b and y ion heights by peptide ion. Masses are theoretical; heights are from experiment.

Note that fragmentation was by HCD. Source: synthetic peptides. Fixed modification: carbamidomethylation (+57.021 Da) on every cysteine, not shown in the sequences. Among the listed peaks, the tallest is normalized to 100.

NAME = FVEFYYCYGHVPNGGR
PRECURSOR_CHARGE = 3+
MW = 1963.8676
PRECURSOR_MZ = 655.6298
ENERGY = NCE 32
Product m/z | Int. | ion
:-: | :-: | :-:
175.119 | 8 | y1
247.144 | 39 | b2
289.162 | 4 | y3
376.187 | 14 | b3
397.207 | 4 | y8(2+)
500.258 | 100 | y5
558.754 | 19 | y10(2+)
599.326 | 21 | y6
640.285 | 24 | y11(2+)
721.817 | 18 | y12(2+)
736.385 | 15 | y7
793.406 | 28 | y8
795.351 | 16 | y13(2+)
859.873 | 25 | y14(2+)
956.470 | 21 | y9
1116.500 | 19 | y10
1279.564 | 12 | y11
END

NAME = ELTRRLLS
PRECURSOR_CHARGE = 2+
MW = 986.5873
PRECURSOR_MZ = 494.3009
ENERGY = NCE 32
Product m/z | Int. | ion
:-: | :-: | :-:
106.050 | 17 | y1
219.134 | 24 | y2
243.134 | 14 | b2
322.714 | 5 | y5(2+)
328.696 | 56 | b5(2+)
373.238 | 10 | y6(2+)
385.238 | 44 | b6(2+)
429.780 | 100 | y7(2+)
441.780 | 89 | b7(2+)
488.319 | 13 | y4
500.283 | 8 | b4
END

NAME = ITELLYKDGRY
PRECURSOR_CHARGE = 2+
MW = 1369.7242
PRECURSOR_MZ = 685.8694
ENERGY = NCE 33
Product m/z | Int. | ion
:-: | :-: | :-:
182.081 | 15 | y1
215.139 | 24 | b2
344.182 | 45 | b3
395.204 | 50 | y3
401.198 | 5 | y6(2+)
457.266 | 27 | b4
457.740 | 7 | y7(2+)
510.231 | 22 | y4
514.282 | 18 | y8(2+)
570.350 | 3 | b5
578.803 | 13 | y9(2+)
595.332 | 2 | b10(2+)
629.327 | 33 | y10(2+)
638.326 | 43 | y5
733.413 | 3 | b6
801.389 | 100 | y6
914.473 | 65 | y7
976.535 | 6 | b8
1027.557 | 26 | y8
1156.600 | 33 | y9
1257.647 | 10 | y10
END

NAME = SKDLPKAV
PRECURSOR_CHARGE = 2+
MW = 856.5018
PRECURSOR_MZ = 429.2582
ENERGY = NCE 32
Product m/z | Int. | ion
:-: | :-: | :-:
118.086 | 33 | y1
189.123 | 31 | y2
216.134 | 35 | b2
317.218 | 16 | y3
331.161 | 24 | b3
370.719 | 9 | b7(2+)
385.742 | 10 | y7(2+)
414.271 | 100 | y4
444.245 | 26 | b4
527.355 | 14 | y5
541.298 | 7 | b5
642.382 | 35 | y6
669.393 | 9 | b6
740.430 | 7 | b7
END

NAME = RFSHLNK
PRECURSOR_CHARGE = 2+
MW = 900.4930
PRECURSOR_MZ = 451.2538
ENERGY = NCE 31
Product m/z | Int. | ion
:-: | :-: | :-:
147.113 | 50 | y1
261.156 | 33 | y2
264.638 | 21 | b4(2+)
304.177 | 1 | b2
321.180 | 10 | b5(2+)
373.203 | 6 | y6(2+)
374.240 | 6 | y3
378.201 | 22 | b6(2+)
391.209 | 5 | b3
528.268 | 100 | b4
598.331 | 2 | y5
641.352 | 26 | b5
745.399 | 2 | y6
755.395 | 33 | b6
END

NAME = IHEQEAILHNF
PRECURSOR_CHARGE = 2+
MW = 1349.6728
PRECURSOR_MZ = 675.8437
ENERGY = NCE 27
Product m/z | Int. | ion
:-: | :-: | :-:
166.086 | 27 | y1
251.150 | 100 | b2
280.129 | 14 | y2
380.193 | 31 | b3
417.188 | 47 | y3
508.251 | 8 | b4
530.272 | 21 | y4
536.283 | 26 | b9(2+)
593.304 | 36 | b10(2+)
619.302 | 71 | y10(2+)
637.294 | 13 | b5
643.356 | 7 | y5
708.331 | 23 | b6
714.393 | 9 | y6
821.415 | 53 | b7
843.436 | 9 | y7
934.499 | 44 | b8
971.495 | 17 | y8
1071.558 | 8 | b9
1100.537 | 70 | y9
END

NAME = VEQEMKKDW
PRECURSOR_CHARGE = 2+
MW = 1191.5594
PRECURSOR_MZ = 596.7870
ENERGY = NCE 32
Product m/z | Int. | ion
:-: | :-: | :-:
205.097 | 45 | y1
229.118 | 100 | b2
320.124 | 42 | y2
354.181 | 3 | y5(2+)
357.177 | 34 | b3
418.702 | 3 | y6(2+)
448.219 | 71 | y3
482.731 | 64 | y7(2+)
486.219 | 30 | b4
494.742 | 38 | b8(2+)
547.253 | 97 | y8(2+)
576.314 | 58 | y4
617.260 | 9 | b5
707.354 | 60 | y5
745.355 | 3 | b6
836.397 | 70 | y6
873.450 | 17 | b7
964.456 | 56 | y7
988.477 | 30 | b8
1093.498 | 29 | y8
END

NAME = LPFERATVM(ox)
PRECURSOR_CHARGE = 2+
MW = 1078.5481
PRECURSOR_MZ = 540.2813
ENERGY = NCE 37
Product m/z | Int. | ion
:-: | :-: | :-:
166.053 | 69 | y1
211.144 | 10 | b2
265.122 | 12 | y2
366.169 | 2 | y3
408.224 | 2 | b7(2+)
483.739 | 42 | y8(2+)
593.308 | 9 | y5
643.356 | 3 | b5
714.393 | 2 | b6
722.350 | 48 | y6
815.441 | 8 | b7
869.419 | 100 | y7
914.509 | 5 | b8
966.471 | 31 | y8
END

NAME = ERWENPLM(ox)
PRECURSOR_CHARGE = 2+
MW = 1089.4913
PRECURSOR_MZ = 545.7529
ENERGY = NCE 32
Product m/z | Int. | ion
:-: | :-: | :-:
166.053 | 36 | y1
279.137 | 4 | y2
286.151 | 3 | b2
358.162 | 7 | b5(2+)
376.190 | 12 | y3
406.688 | 6 | b6(2+)
601.273 | 12 | b4
715.316 | 100 | b5
812.369 | 3 | b6
925.453 | 23 | b7
END

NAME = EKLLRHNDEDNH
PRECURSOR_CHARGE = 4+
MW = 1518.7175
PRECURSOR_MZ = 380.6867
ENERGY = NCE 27
Product m/z | Int. | ion
:-: | :-: | :-:
156.077 | 100 | y1
193.077 | 3 | y3(2+)
259.829 | 3 | b6(3+)
270.120 | 52 | y2
315.112 | 5 | y5(2+)
336.186 | 5 | b8(3+)
371.229 | 6 | b3
383.839 | 5 | y9(3+)
385.147 | 77 | y3
389.240 | 14 | b6(2+)
421.534 | 23 | y10(3+)
446.262 | 11 | b7(2+)
464.232 | 9 | y11(3+)
503.775 | 9 | b8(2+)
514.189 | 39 | y4
518.713 | 6 | y8(2+)
575.255 | 8 | y9(2+)
625.810 | 6 | b10(2+)
629.216 | 16 | y5
631.797 | 5 | y10(2+)
743.259 | 3 | y6
END

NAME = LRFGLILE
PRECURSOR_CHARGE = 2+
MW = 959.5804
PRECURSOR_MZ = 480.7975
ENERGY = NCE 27
Product m/z | Int. | ion
:-: | :-: | :-:
148.060 | 33 | y1
261.145 | 33 | y2
270.192 | 2 | b2
350.729 | 3 | b6(2+)
587.366 | 21 | b5
700.450 | 100 | b6
813.535 | 38 | b7
END